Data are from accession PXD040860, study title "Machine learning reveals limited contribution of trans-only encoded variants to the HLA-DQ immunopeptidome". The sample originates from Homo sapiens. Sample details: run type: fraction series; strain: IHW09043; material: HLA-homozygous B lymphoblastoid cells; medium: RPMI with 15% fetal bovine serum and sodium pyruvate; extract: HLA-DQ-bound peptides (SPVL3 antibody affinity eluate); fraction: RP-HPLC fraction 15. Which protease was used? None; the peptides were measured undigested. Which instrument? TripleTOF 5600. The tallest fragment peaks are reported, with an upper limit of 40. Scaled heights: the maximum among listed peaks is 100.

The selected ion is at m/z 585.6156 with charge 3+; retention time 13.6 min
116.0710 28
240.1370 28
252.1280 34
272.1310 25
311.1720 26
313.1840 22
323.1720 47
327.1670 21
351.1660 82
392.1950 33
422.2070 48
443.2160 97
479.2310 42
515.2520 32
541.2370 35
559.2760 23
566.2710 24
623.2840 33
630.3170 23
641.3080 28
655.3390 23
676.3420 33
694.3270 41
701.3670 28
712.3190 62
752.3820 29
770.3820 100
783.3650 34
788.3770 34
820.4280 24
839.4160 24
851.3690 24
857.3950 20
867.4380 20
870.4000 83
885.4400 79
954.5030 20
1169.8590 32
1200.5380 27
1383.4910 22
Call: EPAAAGSGAASPSAAEKGEP
Reliability: 0.90
Modifications: none
Molecular formula: C72H115N21O30
Monoisotopic mass: 1753.8119 Da
Precursor mass error: +7.5 ppm
Cleavages seen: 9 of 19
Species: Homo sapiens
Neutral mass: 1753.825 Da
Residues whose order the peaks leave open: E1-G8, E16-E19
Fragment ions:
116.0710 28 y1
240.1370 28 PAA internal
252.1280 34 none
272.1310 25 none
311.1720 26 PAAA internal
313.1840 22 none
323.1720 47 none
327.1670 21 AASP internal
351.1660 82 y7++
392.1950 33 none
422.2070 48 b5-H2O
443.2160 97 y9++
479.2310 42 b6-H2O
515.2520 32 none
541.2370 35 none
559.2760 23 y5
566.2710 24 b7-H2O
623.2840 33 b8-H2O
630.3170 23 y6
641.3080 28 b8
655.3390 23 none
676.3420 33 none
694.3270 41 b9-H2O
701.3670 28 y7
712.3190 62 b9
752.3820 29 none
770.3820 100 y8-H2O
783.3650 34 b10
788.3770 34 y8
820.4280 24 none
839.4160 24 none
851.3690 24 none
857.3950 20 none
867.4380 20 y9-H2O
870.4000 83 b11
885.4400 79 y9
954.5030 20 none
1169.8590 32 none
1200.5380 27 none
1383.4910 22 none